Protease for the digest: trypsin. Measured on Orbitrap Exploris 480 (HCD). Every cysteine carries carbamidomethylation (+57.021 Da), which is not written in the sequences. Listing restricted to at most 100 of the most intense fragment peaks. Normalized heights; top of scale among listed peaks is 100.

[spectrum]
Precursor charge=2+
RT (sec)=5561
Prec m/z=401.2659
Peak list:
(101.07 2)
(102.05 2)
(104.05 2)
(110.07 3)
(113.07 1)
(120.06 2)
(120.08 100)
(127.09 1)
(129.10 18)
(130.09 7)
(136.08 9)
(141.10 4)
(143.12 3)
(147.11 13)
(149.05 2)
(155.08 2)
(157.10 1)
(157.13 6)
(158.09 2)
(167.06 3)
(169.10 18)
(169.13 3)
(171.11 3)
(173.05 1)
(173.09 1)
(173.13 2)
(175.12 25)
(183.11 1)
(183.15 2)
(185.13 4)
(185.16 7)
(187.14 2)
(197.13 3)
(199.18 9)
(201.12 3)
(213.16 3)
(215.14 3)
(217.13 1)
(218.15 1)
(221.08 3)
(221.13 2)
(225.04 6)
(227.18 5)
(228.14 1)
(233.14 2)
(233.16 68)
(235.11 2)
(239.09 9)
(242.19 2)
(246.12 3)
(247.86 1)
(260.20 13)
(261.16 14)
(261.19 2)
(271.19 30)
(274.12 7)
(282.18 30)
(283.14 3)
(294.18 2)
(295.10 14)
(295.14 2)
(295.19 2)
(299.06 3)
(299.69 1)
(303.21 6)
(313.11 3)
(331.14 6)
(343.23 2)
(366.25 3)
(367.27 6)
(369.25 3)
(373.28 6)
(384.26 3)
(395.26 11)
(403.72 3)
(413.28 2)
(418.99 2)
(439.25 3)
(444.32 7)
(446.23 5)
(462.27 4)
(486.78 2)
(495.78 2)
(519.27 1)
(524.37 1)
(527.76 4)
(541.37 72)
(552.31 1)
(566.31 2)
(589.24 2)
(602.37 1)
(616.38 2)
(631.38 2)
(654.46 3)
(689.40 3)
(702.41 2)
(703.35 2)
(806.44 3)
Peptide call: FLPAILK 95%
Mass error: +1.5 ppm
Matched intensity: 64%
Cleavages seen: 6 of 6
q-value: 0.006
Measured neutral mass: 800.517 Da
Residues whose order the peaks leave open: none
Peaks accounted for:
- 120.08: Imm-F
- 129.10: y1-H2O
- 130.09: y1-NH3
- 141.10: int(PA-CO)
- 147.11: y1
- 157.13: int(AI-CO)
- 169.10: int(PA)
- 185.13: int(AI)
- 199.18: int(IL-CO)
- 227.18: int(IL)
- 233.16: a2
- 242.19: y2-H2O
- 260.20: y2
- 261.16: b2
- 271.19: y5++
- 282.18: int(LPA)
- 373.28: y3
- 395.26: int(LPAI)
- 444.32: y4
- 541.37: y5
- 654.46: y6